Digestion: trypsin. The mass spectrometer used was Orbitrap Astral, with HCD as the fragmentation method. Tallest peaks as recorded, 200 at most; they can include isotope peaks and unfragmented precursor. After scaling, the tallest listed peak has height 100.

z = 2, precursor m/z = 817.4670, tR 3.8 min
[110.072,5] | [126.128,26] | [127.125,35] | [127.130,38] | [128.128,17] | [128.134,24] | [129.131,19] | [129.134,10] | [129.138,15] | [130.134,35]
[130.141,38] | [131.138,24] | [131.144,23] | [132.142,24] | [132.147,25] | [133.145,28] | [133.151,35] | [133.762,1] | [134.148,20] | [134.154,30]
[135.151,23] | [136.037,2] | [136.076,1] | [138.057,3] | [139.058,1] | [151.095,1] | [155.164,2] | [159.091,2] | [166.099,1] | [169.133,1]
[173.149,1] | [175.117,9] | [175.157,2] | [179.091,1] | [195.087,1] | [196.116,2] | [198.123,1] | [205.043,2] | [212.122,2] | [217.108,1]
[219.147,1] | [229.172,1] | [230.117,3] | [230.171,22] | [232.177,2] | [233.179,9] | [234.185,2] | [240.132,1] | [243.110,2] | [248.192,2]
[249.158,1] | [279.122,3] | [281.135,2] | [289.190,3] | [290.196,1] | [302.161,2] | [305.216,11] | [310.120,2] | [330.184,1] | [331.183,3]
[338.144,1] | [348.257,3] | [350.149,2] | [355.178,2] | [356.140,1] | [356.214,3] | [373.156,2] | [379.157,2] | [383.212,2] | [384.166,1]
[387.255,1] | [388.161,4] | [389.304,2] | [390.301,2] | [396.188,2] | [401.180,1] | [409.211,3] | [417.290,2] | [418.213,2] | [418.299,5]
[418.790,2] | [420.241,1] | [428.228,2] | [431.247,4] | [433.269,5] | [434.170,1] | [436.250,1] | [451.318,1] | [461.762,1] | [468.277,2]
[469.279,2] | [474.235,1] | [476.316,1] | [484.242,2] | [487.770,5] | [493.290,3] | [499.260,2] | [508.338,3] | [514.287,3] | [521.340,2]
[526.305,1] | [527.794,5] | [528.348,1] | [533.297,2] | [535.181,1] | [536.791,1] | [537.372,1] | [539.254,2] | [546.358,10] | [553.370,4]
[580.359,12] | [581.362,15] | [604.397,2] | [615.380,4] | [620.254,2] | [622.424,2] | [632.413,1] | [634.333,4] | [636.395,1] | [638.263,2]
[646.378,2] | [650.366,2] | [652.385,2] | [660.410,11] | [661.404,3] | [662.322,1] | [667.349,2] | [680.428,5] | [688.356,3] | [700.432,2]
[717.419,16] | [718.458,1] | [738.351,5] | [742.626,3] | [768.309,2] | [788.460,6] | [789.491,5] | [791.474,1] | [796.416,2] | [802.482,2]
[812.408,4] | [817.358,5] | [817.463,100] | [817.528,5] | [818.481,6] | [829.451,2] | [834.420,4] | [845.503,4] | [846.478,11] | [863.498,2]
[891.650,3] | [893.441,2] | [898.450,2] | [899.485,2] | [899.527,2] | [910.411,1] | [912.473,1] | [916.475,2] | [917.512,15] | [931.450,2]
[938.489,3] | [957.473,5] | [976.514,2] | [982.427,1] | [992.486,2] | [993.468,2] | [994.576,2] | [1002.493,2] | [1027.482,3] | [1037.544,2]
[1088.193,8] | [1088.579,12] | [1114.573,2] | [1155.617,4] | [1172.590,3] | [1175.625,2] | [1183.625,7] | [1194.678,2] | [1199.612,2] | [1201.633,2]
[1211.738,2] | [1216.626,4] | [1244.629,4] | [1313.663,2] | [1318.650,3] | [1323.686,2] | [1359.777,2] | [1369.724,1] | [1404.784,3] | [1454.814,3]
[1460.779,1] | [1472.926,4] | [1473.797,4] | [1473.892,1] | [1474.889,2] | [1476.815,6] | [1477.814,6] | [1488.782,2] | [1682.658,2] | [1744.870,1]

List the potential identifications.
{"[TMTpro]-LQNWAHEK[TMTpro]": "99%"}

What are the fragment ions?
[(110.072, "imm H"), (126.128, "reporter ion"), (127.125, "reporter ion"), (127.130, "reporter ion"), (128.128, "reporter ion"), (128.134, "reporter ion"), (129.131, "reporter ion"), (129.134, "reporter ion"), (129.138, "reporter ion"), (130.134, "reporter ion"), (130.141, "reporter ion"), (131.138, "reporter ion"), (131.144, "reporter ion"), (132.142, "reporter ion"), (132.147, "reporter ion"), (133.145, "reporter ion"), (133.151, "reporter ion"), (134.148, "reporter ion"), (134.154, "reporter ion"), (135.151, "reporter ion"), (159.091, "imm W"), (305.216, "whole tag"), (338.144, "int AHE"), (390.301, "a1"), (418.299, "b1"), (451.318, "y1"), (487.770, "y5²⁺"), (527.794, "b6²⁺"), (528.348, "b2-H2O"), (546.358, "b2"), (580.359, "y2"), (632.413, "a3"), (660.410, "b3"), (717.419, "y3"), (788.460, "y4"), (817.463, "p²⁺"), (818.481, "a4"), (829.451, "b4-NH3"), (846.478, "b4"), (917.512, "b5"), (1037.544, "b6-NH3"), (1088.579, "y6"), (1155.617, "a7"), (1183.625, "b7"), (1199.612, "y7-NH3"), (1216.626, "y7")]

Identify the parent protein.
Vacuolar protein sorting-associated protein 11 homolog (VPS11, Q9H270), residues 631 to 638.